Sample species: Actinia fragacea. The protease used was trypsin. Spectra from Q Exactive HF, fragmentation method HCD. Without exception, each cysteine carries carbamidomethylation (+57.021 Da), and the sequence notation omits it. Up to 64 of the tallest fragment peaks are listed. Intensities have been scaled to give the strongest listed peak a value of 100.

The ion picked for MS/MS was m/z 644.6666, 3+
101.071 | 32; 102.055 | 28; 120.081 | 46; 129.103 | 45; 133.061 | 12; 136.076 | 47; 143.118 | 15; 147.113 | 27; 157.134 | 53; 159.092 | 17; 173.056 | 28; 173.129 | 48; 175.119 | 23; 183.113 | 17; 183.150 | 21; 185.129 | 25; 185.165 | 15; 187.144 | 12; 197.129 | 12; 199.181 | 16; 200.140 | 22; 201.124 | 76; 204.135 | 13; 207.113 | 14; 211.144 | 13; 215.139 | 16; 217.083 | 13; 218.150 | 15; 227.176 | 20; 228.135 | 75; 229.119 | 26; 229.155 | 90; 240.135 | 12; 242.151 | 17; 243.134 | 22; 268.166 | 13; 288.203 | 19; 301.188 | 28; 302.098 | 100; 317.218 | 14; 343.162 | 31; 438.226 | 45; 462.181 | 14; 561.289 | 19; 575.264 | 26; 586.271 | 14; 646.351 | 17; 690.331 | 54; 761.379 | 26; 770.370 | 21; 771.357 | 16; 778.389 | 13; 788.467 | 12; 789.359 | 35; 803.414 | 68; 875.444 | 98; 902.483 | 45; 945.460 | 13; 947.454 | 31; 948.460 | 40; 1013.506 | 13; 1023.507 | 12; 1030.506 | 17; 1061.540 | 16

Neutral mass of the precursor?
1930.978 Da, obtained as 3 × (m/z − 1.00728).

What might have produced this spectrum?
EKDVTTDLQVIEDEVAK - high

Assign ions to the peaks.
101.071 = immonium Q | 102.055 = a1 | 129.103 = y1-H2O | 147.113 = y1 | 200.140 = y2-H2O | 201.124 = y2-NH3 | 218.150 = y2 | 240.135 = b2-H2O | 317.218 = y3 | 561.289 = y5 | 690.331 = y6 | 771.357 = b7-H2O | 789.359 = b7 | 803.414 = y7 | 902.483 = y8 | 1013.506 = y9-NH3 | 1030.506 = b9

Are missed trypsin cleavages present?
Missed sites: 1, after K2.